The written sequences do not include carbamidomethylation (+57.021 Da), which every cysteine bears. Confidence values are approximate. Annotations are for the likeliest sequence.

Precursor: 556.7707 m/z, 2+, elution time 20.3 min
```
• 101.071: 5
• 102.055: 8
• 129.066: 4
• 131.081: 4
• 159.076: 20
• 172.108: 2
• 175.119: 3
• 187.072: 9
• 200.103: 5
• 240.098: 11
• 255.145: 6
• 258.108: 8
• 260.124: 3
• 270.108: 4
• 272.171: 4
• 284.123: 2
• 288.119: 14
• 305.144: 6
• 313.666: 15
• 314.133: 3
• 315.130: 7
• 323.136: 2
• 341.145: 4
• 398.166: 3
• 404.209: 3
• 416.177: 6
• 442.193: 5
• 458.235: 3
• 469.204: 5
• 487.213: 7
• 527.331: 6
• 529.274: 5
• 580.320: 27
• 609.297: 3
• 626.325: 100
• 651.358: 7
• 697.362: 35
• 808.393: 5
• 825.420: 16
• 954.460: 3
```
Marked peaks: 175.12 y1+, 272.17 y2+, 458.24 y4+, 529.27 y5+, 626.33 y6+, 313.67 y6++, 697.36 y7+, 825.42 y8+, 954.46 y9+, 159.08 b2+, 288.12 b3+, 416.18 b4+, 487.21 b5+, 255.15 y2-NH3+, 609.30 y6-NH3+, 808.39 y8-NH3+, 404.21 y8-H2O++, 270.11 b3-H2O+, 398.17 b4-H2O+, 469.20 b5-H2O+, 131.08 a2+, 260.12 a3+, 172.11 internal QA-CO, 187.07 internal GE, 200.10 internal QA, 240.10 internal EQ-H2O, 258.11 internal EQ, 284.12 internal PAS[+27.9949], 315.13 internal GEQ, 101.07 immonium Q, 102.06 immonium E
Sequence: TGEQAPAS[+27.9949]APR
Confidence: 0.90
Competing matches: none close
Monoisotopic mass: 1111.5258 Da
Precursor error: +0.9 ppm
Bond coverage: 8 of 10
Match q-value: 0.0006
Neutral mass: 1111.527 Da
Stretches of unproven order: T1-G2, S8-A9

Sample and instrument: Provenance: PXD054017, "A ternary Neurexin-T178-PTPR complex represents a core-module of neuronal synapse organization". Species listed for the study: Mus musculus and Rattus norvegicus. Protease: trypsin.